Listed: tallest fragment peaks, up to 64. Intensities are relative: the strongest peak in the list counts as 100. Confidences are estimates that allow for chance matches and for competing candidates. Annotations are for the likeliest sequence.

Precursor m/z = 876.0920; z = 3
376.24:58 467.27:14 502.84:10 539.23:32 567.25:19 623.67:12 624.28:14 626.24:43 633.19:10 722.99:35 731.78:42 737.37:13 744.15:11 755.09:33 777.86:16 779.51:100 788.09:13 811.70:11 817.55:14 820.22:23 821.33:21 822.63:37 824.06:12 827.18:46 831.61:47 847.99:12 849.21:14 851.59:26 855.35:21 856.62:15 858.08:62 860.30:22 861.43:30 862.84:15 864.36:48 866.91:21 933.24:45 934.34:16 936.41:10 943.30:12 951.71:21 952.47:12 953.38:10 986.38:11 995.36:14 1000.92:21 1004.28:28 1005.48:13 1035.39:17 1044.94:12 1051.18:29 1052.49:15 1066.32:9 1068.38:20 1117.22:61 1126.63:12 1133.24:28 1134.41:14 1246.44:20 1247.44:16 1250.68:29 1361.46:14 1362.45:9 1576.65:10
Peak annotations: 376.24 -> y1 +K(tmt), 539.23 -> y2 +Y, 626.24 -> y3 +S, 755.09 -> y4 +E, 1051.18 -> y6 +S(ph)E, 633.19 -> y8(2+) +TL, 811.70 -> y11(2+) +ELD, 820.22 -> b6, 933.24 -> b7 +I, 1004.28 -> b8 +A, 1133.24 -> b9 +E, 567.25 -> b9(2+), 1246.44 -> b10 +L, 623.67 -> b10(2+), 1361.46 -> b11 +D, 731.78 -> b12(2+) +T, 788.09 -> b13(2+) +L, 936.41 -> b15(2+) +S(ph)E, 1000.92 -> b16(2+) +E, 1066.32 -> y7-98, 986.38 -> b8-18, 779.51 -> b13-18(2+), 822.63 -> b14-98(2+), 862.84 -> b14-18(2+), 951.71 -> b16-98(2+), 995.36 -> b17-98(2+), 1035.39 -> b17-18(2+), 934.34 -> b7 isotope, 1005.48 -> b8 isotope, 1134.41 -> b9 isotope, 1247.44 -> b10 isotope, 1362.45 -> b11 isotope
Suggested sequence: (tmt)-AAFDDAIAELDTLS(ph)EESYK(tmt)
Probability: 95%
Modifications: a TMT 6/10/11-plex tag on the N-terminus, phosphorylation on S14 and a TMT 6/10/11-plex tag on K19; Molecular formula: C107[13C]8H179N22[15N]2O43P; Theoretical neutral mass: 2625.2505 Da; Precursor mass error: +1.4 ppm; Backbone bonds with an ion: 12 of 18; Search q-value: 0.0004; Source protein: 14-3-3 protein epsilon (Ywhae, P62259); Location: 197-215; Neutral mass: 2625.254 Da; Residues whose order the peaks leave open: A1-A6, S14-E15

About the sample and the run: The biological source of the sample is Mus musculus. Sample conditions: strain: Collaborative Cross strains (mixed in multiplex); material: liver; treatment: fasted 6 hours; extract: Fe-NTA phosphopeptide enrichment; multiplexed samples: male and female mice of 58 Collaborative Cross strains plus pooled reference. The protease used was trypsin. The experiment used CID for fragmentation. The fragment scans are low resolution (about ±0.5 m/z).